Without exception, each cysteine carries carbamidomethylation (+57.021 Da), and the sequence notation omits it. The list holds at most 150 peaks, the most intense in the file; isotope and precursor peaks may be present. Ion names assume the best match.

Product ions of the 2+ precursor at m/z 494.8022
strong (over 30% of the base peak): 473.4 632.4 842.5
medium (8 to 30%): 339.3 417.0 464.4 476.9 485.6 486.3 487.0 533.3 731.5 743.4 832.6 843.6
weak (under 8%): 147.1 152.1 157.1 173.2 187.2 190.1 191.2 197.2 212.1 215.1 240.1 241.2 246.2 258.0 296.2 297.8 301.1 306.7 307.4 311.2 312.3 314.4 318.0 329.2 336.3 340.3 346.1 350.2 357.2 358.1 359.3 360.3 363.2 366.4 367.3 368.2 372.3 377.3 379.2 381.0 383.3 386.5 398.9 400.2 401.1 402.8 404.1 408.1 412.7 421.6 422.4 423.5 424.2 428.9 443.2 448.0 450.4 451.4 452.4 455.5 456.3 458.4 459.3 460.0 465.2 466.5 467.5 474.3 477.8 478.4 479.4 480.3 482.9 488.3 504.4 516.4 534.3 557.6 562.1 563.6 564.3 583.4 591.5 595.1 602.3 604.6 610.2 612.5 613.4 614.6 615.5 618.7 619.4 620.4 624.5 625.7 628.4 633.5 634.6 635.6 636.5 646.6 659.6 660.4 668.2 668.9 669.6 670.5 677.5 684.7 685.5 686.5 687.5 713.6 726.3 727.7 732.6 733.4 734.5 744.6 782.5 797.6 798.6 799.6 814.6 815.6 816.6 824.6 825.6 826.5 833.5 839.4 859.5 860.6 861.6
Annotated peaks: 147.1: y1; 240.1: b2-H2O; 339.3: b3-H2O; 357.2: b3; 358.1: b3 M+1; 377.3: y3; 417.0: y7^2+; 485.6: parent-H2O^2+; 533.3: y4; 534.3: y4 M+1; 612.5: b5; 613.4: b5 M+1; 632.4: y5; 633.5: y5 M+1; 731.5: y6; 732.6: y6 M+1; 743.4: b6; 744.6: b6 M+1; 815.6: y7-NH3; 816.6: y7-NH3 M+1; 825.6: b7-NH3; 826.5: b7-NH3 M+1; 832.6: y7; 833.5: y7 M+1; 842.5: b7; 843.6: b7 M+1
Shortlist:
  [Carbamyl]-LTVVRMVK (good, 85%)
  none of these (speculative, 15%)
Modified residues: carbamylation on the N-terminus
Chemical formula: C43H81N13O11S
Monoisotopic mass: 987.5899 Da
Share of listed intensity explained: 41%
Bonds covered: 7 of 7
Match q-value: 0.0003
Protein: Uncharacterized protein YqeY (yqeY, P54464)
Residues: 23-30

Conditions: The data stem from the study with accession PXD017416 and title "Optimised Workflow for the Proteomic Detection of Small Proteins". In terms of species, the sample is from Bacillus subtilis subsp. subtilis str. 168. The sample: strain: 168 trp+; material: cells; extract: Lys-C digest; method: LTQ Orbitrap Elite, CID. Peptides were fragmented with CID. The fragment scans are low resolution (about ±0.5 m/z).